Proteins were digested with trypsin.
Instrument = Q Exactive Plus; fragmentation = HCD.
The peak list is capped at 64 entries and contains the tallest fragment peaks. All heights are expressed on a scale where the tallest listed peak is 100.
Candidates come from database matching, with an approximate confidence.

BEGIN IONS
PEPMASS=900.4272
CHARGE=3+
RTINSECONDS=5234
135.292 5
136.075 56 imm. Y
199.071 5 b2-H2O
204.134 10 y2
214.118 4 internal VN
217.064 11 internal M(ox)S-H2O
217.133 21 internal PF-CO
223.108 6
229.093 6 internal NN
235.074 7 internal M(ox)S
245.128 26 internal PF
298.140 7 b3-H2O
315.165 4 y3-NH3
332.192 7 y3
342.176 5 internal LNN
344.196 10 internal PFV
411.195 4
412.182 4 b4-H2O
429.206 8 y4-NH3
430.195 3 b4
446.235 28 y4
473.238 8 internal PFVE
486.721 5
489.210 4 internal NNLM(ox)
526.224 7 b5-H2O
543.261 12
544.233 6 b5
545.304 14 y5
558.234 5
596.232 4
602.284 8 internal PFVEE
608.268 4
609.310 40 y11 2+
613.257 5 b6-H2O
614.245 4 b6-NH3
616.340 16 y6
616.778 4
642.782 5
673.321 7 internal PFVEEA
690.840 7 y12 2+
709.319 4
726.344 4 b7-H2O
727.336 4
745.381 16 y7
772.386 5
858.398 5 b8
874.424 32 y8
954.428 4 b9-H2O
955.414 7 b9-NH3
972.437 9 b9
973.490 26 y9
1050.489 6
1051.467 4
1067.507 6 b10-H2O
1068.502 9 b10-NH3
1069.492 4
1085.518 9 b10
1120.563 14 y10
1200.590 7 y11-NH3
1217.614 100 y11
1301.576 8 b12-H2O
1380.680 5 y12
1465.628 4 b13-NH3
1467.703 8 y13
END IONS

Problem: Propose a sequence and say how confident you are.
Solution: ESVNNSLNNLM(ox)SYPFVEEAVNQGK - very strong

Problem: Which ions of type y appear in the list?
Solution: y2, y3, y4, y5, y6, y7, y8, y9, y10, y11, y12 and y13.

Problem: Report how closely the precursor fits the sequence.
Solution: Calculation gives m/z 900.4254, hence an error of +2.0 ppm.

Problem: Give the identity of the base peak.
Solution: m/z 1217.614 is assigned as y11, that is, the last 11 residues (PFVEEAVNQGK), charge 1+.

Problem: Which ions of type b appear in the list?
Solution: b4, b5, b8, b9 and b10.